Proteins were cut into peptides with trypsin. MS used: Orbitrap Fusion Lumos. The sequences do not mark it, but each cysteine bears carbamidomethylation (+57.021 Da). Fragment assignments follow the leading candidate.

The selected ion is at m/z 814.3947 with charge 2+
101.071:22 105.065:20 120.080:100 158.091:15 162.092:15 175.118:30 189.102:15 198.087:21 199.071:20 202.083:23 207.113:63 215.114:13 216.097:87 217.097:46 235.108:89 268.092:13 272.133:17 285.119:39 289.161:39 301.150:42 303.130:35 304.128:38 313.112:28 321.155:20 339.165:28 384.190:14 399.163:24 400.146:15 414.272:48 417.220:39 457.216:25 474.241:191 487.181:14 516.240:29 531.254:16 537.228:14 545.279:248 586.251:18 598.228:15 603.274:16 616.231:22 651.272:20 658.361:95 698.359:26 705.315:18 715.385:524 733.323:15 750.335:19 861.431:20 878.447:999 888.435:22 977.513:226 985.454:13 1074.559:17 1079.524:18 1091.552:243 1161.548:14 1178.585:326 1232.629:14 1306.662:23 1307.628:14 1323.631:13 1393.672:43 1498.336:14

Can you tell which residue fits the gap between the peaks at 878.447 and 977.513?
The gap is 99.066, which matches valine (V), residue mass 99.068.

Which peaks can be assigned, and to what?
* 878.447 = y10
* 715.385 = y9
* 1178.585 = y13
* 545.279 = y7
* 1091.552 = y12
* 977.513 = y11
* 474.241 = y6
* 120.080 = imm. F
* 658.361 = y8
* 235.108 = b2
* 216.097 = int SQ
* 207.113 = a2
* 217.097 = b2-H2O
* 1393.672 = y15
* 301.150 = int SNV
* 417.220 = y5
* 289.161 = y3
* 285.119 = int SSQ-H2O
* 304.128 = b3-H2O
* 303.130 = int SSQ
* 175.118 = y1
* 698.359 = y9-NH3
* 457.216 = y6-NH3
* 202.083 = int SN
* 101.071 = imm. Q
* 198.087 = int SQ-H2O
* 651.272 = b6
* 750.335 = b7
* 272.133 = y3-NH3
* 158.091 = y1-NH3
* 1161.548 = y13-NH3
* 537.228 = b5
* 215.114 = y2-NH3

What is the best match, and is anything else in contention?
FSSQSNVYGLAGGAGGR
P(correct): 0.99
Alternatives: none close

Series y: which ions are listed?
y1, y3, y5, y6, y7, y8, y9, y10, y11, y12, y13 and y15.

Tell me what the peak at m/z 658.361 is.
Identity of m/z 658.361: y8 - the last 8 residues (LAGGAGGR), charge 1+.

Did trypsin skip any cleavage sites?
Zero.

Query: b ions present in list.
b2, b5, b6 and b7.